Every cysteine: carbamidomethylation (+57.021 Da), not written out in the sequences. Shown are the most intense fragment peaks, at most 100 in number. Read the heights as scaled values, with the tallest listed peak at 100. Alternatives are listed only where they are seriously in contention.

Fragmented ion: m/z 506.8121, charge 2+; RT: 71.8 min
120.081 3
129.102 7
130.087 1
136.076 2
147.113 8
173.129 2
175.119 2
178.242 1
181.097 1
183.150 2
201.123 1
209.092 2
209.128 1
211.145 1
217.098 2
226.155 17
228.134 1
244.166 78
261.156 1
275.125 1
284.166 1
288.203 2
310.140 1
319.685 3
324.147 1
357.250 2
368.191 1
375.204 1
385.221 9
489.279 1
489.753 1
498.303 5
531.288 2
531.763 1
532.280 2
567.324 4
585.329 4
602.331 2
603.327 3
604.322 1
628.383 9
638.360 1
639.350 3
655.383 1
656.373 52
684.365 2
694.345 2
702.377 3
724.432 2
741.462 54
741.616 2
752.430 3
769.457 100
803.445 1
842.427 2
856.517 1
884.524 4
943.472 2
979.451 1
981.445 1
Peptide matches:
1. RLDISALPK, 99%
Mods: none
Molecular formula: C45H81N13O13
Monoisotopic mass: 1011.6077 Da
Intensity explained: 83%
Bonds covered: 6 of 8
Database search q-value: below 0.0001
From protein: Galectin (lec-5, G5EFI4)
Position in protein: 197-205
Taxon: Caenorhabditis elegans
Observed mass: 1011.610 Da
Residues whose order the peaks leave open: L2-D3, S5-A6
What each peak is:
129.102,y1-H2O
130.087,y1-NH3
147.113,y1
173.129,internal-IS-CO
183.150,internal-LP-CO
201.123,internal-IS
211.145,internal-LP
226.155,y2-H2O
244.166,y2
284.166,b5-H2O++
319.685,b6-H2O++
357.250,y3
368.191,b3-NH3
385.221,b3
498.303,b4
567.324,b5-H2O
638.360,b6-H2O
639.350,b6-NH3
656.373,b6
741.462,a7
752.430,b7-NH3
769.457,b7
856.517,y8

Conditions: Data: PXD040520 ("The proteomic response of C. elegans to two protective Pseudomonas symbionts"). Sample: Caenorhabditis elegans. Sample details: material: whole body; genotype: wild type; treatment: Escherichia coli OP50 (control); time: 12 h post L4 (young adult); medium: peptone-free medium plates. The protein sample was treated with trypsin for digestion. The spectra come from Orbitrap Fusion Lumos, and fragmentation was by HCD.